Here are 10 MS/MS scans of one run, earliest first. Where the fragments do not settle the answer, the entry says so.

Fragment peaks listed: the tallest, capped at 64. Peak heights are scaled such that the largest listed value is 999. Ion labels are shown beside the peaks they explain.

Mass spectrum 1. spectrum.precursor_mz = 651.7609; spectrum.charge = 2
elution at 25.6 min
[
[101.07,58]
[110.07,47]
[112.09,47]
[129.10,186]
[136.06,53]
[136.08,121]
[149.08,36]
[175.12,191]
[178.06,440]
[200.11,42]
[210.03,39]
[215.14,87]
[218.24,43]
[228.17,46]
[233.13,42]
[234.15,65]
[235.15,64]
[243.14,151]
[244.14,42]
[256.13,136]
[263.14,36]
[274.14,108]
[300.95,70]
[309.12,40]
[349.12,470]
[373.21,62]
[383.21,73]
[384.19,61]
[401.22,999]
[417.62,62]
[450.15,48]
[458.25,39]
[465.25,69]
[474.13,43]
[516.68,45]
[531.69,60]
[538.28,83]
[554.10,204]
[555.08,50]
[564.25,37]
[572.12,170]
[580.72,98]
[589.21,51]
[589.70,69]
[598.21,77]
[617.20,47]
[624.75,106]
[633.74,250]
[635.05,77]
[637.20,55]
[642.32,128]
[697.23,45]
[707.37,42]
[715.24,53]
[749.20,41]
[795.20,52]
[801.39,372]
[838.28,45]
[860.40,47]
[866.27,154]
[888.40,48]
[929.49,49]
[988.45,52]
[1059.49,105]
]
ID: no peptide assigned
Observed mass: 1301.507 Da

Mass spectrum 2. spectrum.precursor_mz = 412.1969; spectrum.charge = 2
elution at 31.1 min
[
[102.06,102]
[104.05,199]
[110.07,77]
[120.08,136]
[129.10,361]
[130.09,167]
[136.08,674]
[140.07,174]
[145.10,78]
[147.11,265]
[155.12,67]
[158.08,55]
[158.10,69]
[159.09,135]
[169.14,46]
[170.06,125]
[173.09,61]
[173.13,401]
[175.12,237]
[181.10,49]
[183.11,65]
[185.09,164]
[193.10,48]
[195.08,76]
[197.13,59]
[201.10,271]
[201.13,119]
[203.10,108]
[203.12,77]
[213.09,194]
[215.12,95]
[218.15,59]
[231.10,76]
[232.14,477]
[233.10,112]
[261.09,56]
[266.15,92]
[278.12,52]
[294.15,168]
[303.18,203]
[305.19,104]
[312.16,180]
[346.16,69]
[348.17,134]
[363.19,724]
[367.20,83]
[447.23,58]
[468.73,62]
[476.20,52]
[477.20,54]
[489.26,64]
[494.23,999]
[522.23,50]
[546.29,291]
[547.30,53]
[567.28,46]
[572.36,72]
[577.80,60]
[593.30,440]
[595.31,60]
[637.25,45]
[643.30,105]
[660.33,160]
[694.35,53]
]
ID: unassigned
Observed mass: 822.379 Da

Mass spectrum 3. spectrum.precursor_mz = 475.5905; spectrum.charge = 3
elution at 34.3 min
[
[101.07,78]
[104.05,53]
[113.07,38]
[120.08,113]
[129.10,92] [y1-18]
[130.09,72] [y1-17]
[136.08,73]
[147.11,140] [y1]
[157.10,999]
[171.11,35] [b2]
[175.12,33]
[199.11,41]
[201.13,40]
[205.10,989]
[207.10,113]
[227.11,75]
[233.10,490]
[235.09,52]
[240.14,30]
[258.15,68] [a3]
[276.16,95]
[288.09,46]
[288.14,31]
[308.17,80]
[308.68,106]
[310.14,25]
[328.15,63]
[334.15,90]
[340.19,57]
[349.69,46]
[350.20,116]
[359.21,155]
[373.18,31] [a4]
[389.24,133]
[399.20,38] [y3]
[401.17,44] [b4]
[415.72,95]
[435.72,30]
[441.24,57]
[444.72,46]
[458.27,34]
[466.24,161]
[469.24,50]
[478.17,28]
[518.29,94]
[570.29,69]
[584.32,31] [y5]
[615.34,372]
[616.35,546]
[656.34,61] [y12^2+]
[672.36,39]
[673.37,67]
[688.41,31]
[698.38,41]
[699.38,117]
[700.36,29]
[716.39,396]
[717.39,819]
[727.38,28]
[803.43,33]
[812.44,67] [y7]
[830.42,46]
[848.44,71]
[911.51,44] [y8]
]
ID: LGDDIVIDGKHDK (highly likely)
Monoisotopic mass: 1423.7307 Da
Error: +13.3 ppm
Share of listed intensity explained: 9%
Observed mass: 1423.750 Da
Further peaks fit a co-eluting peptide: TMTPELEK [z=2] - b2 233.10, y2 276.16, b3 334.15, y3 389.24, y5 615.34, y6 716.39

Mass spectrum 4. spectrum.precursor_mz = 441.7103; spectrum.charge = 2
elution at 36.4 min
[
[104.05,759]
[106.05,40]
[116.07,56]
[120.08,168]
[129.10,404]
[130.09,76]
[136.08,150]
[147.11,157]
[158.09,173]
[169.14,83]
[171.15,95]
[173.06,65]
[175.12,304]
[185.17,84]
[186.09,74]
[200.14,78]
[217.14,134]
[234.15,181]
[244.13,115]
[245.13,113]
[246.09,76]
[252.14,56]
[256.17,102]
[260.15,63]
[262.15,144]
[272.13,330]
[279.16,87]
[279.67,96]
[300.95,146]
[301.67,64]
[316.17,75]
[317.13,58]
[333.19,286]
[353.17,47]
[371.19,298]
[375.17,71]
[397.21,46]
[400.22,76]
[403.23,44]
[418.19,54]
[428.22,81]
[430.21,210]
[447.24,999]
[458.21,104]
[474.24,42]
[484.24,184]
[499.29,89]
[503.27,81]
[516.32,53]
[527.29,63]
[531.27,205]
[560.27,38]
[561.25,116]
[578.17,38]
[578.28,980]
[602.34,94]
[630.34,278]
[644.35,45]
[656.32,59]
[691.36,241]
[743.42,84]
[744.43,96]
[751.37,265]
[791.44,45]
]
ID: no confident match
Observed mass: 881.406 Da

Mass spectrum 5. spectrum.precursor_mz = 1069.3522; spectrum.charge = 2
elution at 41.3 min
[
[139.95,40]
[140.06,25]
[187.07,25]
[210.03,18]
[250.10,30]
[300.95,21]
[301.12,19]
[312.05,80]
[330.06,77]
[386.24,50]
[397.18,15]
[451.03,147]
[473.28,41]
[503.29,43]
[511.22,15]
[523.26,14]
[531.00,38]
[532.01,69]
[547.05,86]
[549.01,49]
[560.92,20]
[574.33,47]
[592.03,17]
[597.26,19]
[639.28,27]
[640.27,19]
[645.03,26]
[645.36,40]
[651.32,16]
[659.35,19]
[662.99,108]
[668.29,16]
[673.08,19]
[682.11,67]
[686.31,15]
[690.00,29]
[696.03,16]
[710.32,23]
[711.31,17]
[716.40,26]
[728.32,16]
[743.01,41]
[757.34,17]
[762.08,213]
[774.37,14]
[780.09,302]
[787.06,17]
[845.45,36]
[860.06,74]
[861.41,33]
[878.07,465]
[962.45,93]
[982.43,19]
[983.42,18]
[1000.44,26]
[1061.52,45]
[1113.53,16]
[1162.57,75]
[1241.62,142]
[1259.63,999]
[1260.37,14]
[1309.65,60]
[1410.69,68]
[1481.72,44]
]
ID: not identified
Observed mass: 2136.690 Da

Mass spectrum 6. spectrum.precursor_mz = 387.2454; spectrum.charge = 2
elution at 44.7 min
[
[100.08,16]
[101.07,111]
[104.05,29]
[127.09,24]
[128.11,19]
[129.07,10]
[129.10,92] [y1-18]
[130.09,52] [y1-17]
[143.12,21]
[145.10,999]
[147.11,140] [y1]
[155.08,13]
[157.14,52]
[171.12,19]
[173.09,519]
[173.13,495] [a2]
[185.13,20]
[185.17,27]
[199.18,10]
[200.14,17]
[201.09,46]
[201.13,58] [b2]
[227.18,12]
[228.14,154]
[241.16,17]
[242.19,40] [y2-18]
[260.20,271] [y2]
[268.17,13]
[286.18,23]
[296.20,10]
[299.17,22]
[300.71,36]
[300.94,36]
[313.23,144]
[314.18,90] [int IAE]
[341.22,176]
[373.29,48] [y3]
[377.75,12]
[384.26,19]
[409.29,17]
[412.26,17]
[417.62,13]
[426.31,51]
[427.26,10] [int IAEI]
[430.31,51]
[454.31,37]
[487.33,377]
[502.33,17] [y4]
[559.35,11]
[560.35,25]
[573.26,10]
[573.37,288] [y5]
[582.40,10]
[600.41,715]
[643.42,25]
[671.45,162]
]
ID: SIAEILK (highly likely)
Monoisotopic mass: 772.4695 Da
Error: +8.8 ppm
Share of listed intensity explained: 28%
Observed mass: 772.476 Da

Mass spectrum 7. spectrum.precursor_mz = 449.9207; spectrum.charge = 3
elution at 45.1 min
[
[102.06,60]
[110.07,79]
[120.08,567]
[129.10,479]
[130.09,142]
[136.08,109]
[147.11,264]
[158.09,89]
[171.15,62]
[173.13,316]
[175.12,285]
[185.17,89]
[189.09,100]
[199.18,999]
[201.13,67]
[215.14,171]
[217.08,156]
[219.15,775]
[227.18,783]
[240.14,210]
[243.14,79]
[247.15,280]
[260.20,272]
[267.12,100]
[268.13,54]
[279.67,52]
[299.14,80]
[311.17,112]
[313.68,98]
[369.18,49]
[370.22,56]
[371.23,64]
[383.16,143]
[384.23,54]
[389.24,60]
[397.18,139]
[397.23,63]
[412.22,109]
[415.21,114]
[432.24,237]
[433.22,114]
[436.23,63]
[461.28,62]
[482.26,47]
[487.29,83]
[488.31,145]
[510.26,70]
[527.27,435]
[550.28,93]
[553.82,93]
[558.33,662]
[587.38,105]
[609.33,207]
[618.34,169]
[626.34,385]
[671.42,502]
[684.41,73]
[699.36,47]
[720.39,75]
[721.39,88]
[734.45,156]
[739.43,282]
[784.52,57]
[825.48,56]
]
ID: unassigned
Observed mass: 1346.740 Da

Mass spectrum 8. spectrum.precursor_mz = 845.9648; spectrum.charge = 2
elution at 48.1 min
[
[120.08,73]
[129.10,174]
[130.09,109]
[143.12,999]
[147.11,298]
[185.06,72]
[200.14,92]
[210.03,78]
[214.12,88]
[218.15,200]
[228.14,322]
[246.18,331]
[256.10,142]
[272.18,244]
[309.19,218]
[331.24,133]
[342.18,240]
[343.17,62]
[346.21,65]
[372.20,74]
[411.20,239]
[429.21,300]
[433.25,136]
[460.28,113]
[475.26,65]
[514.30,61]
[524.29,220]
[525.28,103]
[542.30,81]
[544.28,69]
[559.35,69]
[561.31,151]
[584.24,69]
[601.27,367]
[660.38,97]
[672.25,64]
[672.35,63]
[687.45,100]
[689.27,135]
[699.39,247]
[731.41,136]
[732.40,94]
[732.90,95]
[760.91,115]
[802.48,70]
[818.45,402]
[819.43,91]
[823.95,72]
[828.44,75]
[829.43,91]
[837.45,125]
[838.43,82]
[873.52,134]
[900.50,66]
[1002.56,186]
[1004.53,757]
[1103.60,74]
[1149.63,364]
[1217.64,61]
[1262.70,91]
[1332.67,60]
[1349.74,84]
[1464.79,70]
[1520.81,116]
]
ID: unidentified
Observed mass: 1689.915 Da

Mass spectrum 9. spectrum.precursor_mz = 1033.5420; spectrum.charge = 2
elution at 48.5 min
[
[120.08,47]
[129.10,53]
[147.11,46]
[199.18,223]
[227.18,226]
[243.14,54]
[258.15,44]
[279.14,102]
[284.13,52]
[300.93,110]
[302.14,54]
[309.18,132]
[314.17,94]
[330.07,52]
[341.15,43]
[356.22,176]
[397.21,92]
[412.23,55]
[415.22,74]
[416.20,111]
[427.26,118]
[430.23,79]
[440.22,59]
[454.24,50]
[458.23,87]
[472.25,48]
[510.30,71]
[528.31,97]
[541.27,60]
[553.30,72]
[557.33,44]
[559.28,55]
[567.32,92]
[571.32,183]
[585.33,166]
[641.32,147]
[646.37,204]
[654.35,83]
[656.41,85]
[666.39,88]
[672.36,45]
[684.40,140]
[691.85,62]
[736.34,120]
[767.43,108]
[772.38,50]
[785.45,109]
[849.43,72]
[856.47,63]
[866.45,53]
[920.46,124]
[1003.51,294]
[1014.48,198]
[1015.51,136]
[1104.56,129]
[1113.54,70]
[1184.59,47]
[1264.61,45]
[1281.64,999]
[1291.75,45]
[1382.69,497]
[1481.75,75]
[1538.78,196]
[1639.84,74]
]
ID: no reliable match
Observed mass: 2065.069 Da

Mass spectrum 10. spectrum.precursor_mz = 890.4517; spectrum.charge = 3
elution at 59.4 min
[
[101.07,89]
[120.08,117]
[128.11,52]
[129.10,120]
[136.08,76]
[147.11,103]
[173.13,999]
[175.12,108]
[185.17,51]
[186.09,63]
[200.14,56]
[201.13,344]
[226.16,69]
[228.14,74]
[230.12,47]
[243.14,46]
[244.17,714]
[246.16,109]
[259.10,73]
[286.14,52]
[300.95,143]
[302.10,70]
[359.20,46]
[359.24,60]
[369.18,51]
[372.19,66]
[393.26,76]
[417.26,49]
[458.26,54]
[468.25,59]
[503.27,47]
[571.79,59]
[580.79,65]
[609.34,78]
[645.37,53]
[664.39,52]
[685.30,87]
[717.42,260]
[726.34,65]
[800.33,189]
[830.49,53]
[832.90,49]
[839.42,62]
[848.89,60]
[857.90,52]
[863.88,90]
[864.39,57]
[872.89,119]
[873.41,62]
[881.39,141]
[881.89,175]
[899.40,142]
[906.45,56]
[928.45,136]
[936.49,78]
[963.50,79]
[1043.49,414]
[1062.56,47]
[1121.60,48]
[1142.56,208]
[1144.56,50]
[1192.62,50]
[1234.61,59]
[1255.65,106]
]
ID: no confident match
Observed mass: 2668.333 Da

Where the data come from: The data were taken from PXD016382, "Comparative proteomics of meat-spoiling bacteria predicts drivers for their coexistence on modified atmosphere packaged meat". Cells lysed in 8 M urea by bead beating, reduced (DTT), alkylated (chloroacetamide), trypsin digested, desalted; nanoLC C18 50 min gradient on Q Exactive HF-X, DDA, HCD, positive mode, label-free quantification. The sample: material: bacterial cells; medium: meat simulation medium; time: exponential growth phase. Digestion: trypsin. Measured on Q Exactive HF-X (HCD).